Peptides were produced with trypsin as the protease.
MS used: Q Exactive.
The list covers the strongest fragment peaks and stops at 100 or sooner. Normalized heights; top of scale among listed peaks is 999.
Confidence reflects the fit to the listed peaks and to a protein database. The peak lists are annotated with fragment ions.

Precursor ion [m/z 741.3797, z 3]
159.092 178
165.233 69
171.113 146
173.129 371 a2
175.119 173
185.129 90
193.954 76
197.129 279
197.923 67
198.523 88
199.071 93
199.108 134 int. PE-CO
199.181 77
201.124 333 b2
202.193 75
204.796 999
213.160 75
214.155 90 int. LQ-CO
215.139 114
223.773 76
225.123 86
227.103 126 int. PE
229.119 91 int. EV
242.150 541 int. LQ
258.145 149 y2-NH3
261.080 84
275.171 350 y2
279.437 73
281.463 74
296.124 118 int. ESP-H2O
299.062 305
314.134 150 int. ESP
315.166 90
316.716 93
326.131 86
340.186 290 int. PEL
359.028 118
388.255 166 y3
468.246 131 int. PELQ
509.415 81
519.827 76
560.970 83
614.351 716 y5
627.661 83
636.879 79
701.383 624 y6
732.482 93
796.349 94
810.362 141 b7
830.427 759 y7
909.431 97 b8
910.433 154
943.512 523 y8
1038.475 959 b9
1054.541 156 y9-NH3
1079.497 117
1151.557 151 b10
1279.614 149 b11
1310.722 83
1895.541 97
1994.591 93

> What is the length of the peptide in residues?
Residues: 19.

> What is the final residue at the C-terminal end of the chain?
Lysine, symbol K.

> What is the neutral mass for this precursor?
2221.117 Da, i.e. (m/z − 1.00728) × 3.

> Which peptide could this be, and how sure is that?
LSDEVHEVELQLESPELQK - 99%

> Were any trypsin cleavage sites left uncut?
None.

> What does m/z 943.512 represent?
m/z 943.512 represents y8, namely the last 8 residues (LESPELQK), charge 1+.

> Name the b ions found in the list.
b2, b7, b8, b9, b10 and b11.

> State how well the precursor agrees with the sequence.
The theoretical m/z is 741.3777, which gives an error of +2.6 ppm.